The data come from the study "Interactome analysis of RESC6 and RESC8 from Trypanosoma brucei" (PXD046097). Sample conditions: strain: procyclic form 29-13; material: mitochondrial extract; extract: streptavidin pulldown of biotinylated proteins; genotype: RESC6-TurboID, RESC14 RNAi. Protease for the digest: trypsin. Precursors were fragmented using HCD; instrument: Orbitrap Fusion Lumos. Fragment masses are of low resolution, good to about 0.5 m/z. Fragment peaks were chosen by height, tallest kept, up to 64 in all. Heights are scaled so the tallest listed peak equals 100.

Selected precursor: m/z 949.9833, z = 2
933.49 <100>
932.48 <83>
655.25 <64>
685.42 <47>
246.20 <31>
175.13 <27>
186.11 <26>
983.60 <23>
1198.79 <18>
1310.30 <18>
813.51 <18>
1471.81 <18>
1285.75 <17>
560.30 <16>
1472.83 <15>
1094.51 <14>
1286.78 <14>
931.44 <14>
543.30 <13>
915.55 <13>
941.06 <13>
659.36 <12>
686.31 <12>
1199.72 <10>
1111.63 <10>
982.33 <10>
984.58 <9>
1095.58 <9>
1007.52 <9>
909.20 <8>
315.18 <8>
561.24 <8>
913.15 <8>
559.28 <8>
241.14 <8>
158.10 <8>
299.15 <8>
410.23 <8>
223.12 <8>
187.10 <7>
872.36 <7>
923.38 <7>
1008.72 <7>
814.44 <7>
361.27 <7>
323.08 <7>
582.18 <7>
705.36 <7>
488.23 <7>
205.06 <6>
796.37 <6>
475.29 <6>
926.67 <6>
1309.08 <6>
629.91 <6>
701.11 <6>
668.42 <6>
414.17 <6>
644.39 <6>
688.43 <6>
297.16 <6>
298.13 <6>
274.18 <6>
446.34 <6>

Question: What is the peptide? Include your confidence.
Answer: ANIEGESSQGLQPLNSVR
Estimated probability: 99%
Other possibilities: n/a

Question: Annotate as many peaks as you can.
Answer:
y1 175.13
b2 186.11
y2 274.18
b3 299.15
y3 361.27
b4-H2O 410.23
y4 475.29
y6-NH3 668.42
y6 685.42
y6 isotope 686.31
y7-NH3 796.37
y7 813.51
y7 isotope 814.44
y8 926.67
prec-H2O^2+ 941.06
y9 983.60
y9 isotope 984.58
y10 1111.63
y11 1198.79
y11 isotope 1199.72
y12 1285.75
y12 isotope 1286.78
y14 1471.81
y14 isotope 1472.83

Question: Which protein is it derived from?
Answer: Mitochondrial 3' processome subunit 2 (MPSS2, A0A120KVR5), residues 1243 to 1260.

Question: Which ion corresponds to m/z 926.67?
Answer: The ion y8 accounts for m/z 926.67: the last 8 residues (LQPLNSVR), charge 1+.